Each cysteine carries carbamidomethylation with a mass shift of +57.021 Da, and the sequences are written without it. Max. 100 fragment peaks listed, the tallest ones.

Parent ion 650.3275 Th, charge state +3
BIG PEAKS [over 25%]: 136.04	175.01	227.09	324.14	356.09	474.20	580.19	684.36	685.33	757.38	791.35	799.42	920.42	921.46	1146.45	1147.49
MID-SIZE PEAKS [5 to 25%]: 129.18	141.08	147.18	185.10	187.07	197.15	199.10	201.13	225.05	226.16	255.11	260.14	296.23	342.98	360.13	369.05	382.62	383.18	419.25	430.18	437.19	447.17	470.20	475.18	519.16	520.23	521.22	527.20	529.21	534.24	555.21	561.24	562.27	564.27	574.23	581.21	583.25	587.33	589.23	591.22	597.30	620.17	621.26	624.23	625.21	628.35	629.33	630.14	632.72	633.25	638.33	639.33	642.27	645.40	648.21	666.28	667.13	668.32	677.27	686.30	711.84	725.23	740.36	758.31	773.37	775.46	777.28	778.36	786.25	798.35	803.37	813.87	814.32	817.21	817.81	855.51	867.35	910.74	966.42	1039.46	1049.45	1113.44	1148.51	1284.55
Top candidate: HWLTQHPEYEVVSAPR [secure]
Modified residues: none | Mass error: +0.8 ppm | Bonds covered: 11 of 15 | Protein match: Uncharacterized protein (Tery_4459, Q10WC8) | Residues: 127-142 | Protein's organism: Trichodesmium erythraeum | Neutral mass: 1947.961 Da | Order not shown by the fragments: H1-W2, T4-Q5, S13-P15
Annotation: y1 at 175.01, y4 at 430.18, y5 at 529.21, y6 at 628.35, y7 at 757.38, y8 at 920.42, y9 at 1049.45, y10 at 1146.45, y10(2+) at 574.23, y11(2+) at 642.27, y14(2+) at 813.87, b2 at 324.14, b3 at 437.19, b5 at 666.28, b6 at 803.37, b11(3+) at 474.20, y2-17 at 255.11, y7-17 at 740.36, b4-18 at 520.23, a5 at 638.33, immonium Y at 136.04, y8 isotope at 921.46

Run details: The biological source of the sample is Trichodesmium erythraeum IMS101. Experimental condition: strain: IMS101. Proteins were subjected to digestion with trypsin. Mass spectrometer used: Orbitrap Fusion. Fragment masses are of low resolution, good to about 0.5 m/z.